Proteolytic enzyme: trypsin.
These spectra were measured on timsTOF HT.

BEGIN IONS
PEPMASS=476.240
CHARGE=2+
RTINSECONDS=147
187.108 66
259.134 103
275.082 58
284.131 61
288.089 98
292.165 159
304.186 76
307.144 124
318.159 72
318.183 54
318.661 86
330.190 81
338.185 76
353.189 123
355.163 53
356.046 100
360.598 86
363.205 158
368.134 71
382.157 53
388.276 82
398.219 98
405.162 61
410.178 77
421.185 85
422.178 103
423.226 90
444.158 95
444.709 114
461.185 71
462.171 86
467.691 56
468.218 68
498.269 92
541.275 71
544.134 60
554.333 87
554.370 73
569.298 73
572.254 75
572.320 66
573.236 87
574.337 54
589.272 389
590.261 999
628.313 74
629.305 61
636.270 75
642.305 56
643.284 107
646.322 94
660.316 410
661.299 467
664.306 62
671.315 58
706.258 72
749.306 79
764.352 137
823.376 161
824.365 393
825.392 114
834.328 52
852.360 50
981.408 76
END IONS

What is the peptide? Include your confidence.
{"KYAPANC(+57.02)K": "98%"}

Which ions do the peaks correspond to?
{"660.32": "y6+", "589.27": "y5+", "823.38": "y7+", "292.17": "b2+", "363.21": "b3+", "307.14": "y2+", "643.28": "y6-NH3+", "421.19": "y3+", "572.25": "y5-NH3+", "628.31": "b6-NH3+"}

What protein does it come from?
Beta-xylanase (Cthe_0912, A3DDW7), residues 383 to 390.

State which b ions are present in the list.
b2 and b3.